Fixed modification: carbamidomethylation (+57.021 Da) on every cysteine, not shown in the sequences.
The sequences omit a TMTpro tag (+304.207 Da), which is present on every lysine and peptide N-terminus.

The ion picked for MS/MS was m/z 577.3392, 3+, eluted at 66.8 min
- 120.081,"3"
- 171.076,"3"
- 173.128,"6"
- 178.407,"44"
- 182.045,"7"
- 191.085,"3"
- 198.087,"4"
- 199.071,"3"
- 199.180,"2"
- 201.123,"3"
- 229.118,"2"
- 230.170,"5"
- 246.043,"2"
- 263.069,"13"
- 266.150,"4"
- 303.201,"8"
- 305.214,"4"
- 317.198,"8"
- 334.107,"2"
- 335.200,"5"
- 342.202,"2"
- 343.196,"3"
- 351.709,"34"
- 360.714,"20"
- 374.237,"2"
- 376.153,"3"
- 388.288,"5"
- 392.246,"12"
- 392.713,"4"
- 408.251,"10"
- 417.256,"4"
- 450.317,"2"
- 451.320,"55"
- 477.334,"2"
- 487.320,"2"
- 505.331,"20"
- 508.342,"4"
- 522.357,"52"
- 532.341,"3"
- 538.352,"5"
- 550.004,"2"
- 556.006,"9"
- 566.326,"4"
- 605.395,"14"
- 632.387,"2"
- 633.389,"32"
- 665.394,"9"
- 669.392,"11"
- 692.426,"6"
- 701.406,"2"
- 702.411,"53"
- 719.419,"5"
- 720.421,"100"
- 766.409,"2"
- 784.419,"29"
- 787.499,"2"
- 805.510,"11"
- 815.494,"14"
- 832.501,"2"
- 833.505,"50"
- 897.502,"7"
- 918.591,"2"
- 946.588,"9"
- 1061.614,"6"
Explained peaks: {"y1 +K": 451.320, "y2 +A": 522.357, "y3 +M(+15.99)": 669.392, "y3²⁺": 335.200, "y4 +D": 784.419, "y4²⁺": 392.713, "y5 +I": 897.502, "b1 +S": 392.246, "b2 +L": 505.331, "b3 +Q": 633.389, "b4 +S": 720.421, "b5 +L": 833.505, "b6 +I": 946.588, "b7 +D": 1061.614, "y3-CH4SO²⁺": 303.201, "y4-H2O": 766.409, "y4-CH4SO²⁺": 360.714, "b2-H2O": 487.320, "b4-H2O": 702.411, "b5-H2O": 815.494, "a2": 477.334, "a3": 605.395, "a4": 692.426, "a5": 805.510, "a6": 918.591, "precursor-CH4SO³⁺": 556.006, "int SL-CO": 173.128, "int SL": 201.123, "int ID": 229.118, "int DM(+15.99)": 263.069, "int DM(+15.99)A": 334.107, "int LID": 342.202, "int IDM(+15.99)": 376.153, "whole tag": 305.214}
Top hit: SLQSLIDM(+15.99)AK
ID confidence: 99%
PTMs: oxidation on M8
Molecular formula: C63[13C]14H134N14[15N]4O23S
Theoretical neutral mass: 1728.9941 Da
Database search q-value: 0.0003
Organism: Homo sapiens
Observed mass: 1728.996 Da
Cleavage: one end was not made by the enzyme
Order not fixed by the main ion series: none

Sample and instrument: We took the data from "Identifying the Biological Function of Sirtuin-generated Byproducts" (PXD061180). The sample was taken from Homo sapiens. Recorded for this sample: strain: HCT116; material: cell lysate; extract: soluble fraction after 48-58 °C heat gradient; multiplexed treatments: water control, O-acetyl-ADP-ribose, ADP-ribose, nicotinamide, NAD, AMP (1 mM each). Proteins were digested with trypsin. Note that the data were acquired on Orbitrap Fusion Lumos with HCD fragmentation.